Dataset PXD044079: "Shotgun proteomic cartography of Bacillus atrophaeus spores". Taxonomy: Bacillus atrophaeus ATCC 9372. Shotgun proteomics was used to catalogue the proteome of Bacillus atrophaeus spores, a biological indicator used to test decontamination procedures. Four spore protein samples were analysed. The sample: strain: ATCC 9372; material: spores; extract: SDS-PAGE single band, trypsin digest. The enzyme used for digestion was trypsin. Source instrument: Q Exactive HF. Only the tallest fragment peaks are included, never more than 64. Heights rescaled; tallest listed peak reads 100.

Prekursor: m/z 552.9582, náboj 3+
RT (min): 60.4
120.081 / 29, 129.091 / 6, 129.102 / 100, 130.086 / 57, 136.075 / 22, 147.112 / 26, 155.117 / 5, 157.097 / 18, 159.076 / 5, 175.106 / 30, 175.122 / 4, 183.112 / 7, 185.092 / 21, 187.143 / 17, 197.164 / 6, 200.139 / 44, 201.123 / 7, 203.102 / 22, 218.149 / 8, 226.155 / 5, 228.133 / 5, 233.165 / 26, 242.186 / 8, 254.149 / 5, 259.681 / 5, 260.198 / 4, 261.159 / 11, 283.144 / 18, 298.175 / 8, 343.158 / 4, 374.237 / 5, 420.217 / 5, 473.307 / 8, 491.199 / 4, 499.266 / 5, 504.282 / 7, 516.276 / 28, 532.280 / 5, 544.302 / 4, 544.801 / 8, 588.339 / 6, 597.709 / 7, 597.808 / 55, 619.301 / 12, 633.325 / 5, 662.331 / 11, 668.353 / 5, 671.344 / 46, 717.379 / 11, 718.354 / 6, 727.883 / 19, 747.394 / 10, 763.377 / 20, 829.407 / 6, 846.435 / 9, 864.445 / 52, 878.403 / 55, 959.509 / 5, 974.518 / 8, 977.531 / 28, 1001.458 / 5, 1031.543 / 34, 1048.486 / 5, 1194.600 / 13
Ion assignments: 120.081 [imm F]; 129.102 [y1-18]; 130.086 [y1-17]; 136.075 [imm Y]; 147.112 [y1]; 175.106 [a2]; 185.092 [b2-18]; 200.139 [y2-18]; 201.123 [y2-17]; 203.102 [b2]; 218.149 [y2]; 228.133 [int. GGI]; 233.165 [int. LF-28]; 261.159 [int. LF]; 298.175 [b3-18]; 504.282 [y5]; 516.276 [y11^2]; 597.808 [y12^2]; 619.301 [y6]; 662.331 [y13-18^2]; 671.344 [y13^2]; 727.883 [y14^2]; 747.394 [y7]; 974.518 [y10]; 1031.543 [y11]; 1194.600 [y12]
Likeliest peptide: TTLFYGGGIKDANTAK, 99%
Formula: C74H117N19O24 | Explained intensity: 63% | Backbone bonds with an ion: 10 of 15 | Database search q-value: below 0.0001 | Protein: Heptaprenylglyceryl phosphate synthase (pcrB, A0ABM5LTN7) | Protein's organism: Bacillus atrophaeus | Order not shown by the fragments: G7-I9, A12-T14
Likely interfering peptide: KLFEDVNIK [z=2] - 242.186 [b2]; 260.198 [y2]; 374.237 [y3]; 473.307 [y4]; 633.325 [b5]; 717.379 [y6]; 846.435 [b7]; 864.445 [y7]; 977.531 [y8]